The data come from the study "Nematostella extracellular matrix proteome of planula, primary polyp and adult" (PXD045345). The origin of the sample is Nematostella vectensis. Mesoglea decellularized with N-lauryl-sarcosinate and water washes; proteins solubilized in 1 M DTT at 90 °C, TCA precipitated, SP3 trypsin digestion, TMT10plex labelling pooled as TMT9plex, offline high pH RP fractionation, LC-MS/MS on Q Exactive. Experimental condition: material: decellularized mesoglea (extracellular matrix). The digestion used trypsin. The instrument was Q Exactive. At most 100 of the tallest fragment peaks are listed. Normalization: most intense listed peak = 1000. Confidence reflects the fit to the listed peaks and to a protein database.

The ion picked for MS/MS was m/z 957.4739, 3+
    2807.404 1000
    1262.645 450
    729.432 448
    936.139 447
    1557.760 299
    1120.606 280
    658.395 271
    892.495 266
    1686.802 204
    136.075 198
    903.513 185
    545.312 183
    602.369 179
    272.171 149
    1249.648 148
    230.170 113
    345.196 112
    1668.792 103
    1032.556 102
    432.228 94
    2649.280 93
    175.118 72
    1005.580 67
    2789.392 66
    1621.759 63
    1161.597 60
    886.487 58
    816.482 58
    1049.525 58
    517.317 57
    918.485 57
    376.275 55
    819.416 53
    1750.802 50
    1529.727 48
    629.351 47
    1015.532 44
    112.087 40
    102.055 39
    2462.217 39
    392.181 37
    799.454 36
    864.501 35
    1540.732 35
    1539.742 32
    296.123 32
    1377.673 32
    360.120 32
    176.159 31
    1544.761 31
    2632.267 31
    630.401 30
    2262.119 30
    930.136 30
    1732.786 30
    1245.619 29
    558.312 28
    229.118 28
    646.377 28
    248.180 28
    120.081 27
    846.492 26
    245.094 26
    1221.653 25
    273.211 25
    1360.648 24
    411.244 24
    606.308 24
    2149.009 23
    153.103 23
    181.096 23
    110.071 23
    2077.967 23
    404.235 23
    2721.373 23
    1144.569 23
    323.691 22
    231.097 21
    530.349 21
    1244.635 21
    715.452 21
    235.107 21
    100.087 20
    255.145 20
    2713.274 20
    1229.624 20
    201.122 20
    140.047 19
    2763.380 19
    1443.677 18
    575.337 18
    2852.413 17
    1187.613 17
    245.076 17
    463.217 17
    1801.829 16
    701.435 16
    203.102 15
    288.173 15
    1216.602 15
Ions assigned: Imm-E (102.055), Imm-R-NH3 (112.087), Imm-F (120.081), Imm-Y (136.075), y1 (175.118), int(SL) (201.122), int(TE-CO) (203.102), int(LD) (229.118), whole tag (230.170), int(TE) (231.097), int(AY) (235.107), int(DE) (245.076), int(PM[Oxidation]) (245.094), y2-NH3 (255.145), y2 (272.171), y4^2+ (288.173), y5^2+ (323.691), b1 (345.196), int(PM[Oxidation]D) (360.120), int(YLD) (392.181), a2 (404.235), y3-NH3 (411.244), b2 (432.228), int(AYLD) (463.217), a3 (517.317), b3 (545.312), y4-NH3 (558.312), y4 (575.337), y5-NH3 (629.351), a4 (630.401), y5 (646.377), b4 (658.395), a5 (701.435), b5 (729.432), y7-NH3 (799.454), y7 (816.482), a6 (864.501), y8-NH3 (886.487), b6 (892.495), y8 (903.513), prec-CH4SO^3+ (936.139), b7 (1005.580), y9-NH3 (1015.532), y9 (1032.556), b8 (1120.606), y10-NH3 (1144.569), y10 (1161.597), a9 (1221.653), y11-H2O (1244.635), y11-NH3 (1245.619), b9 (1249.648), y11 (1262.645), y12-NH3 (1360.648), y12 (1377.673), b12-CH4SO (1544.761), y14-CH4SO (1557.760), y14 (1621.759), y15-CH4SO (1686.802), y15-H2O (1732.786), y15 (1750.802), y16-CH4SO (1801.829), y18-CH4SO (2077.967), y19-CH4SO (2149.009), y22-CH4SO (2462.217)
Sequences that fit: {"[TMT6plex]-DSLLAYLDEPM[Oxidation]DTEESGLAFRPR": 0.99}
Mods: a TMT 6/10/11-plex tag on the N-terminus and oxidation on M11 | Molecular formula: C122[13C]4H197N30[15N]O43S | Precursor error: -0.3 ppm | Intensity explained: 70% | Bonds covered: 19 of 22 | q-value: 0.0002 | From protein: 26S proteasome regulatory subunit RPN3 (NEMVEDRAFT_v1g233482, A7SQQ7) | Taxon: Nematostella vectensis | Precursor neutral mass: 2869.400 Da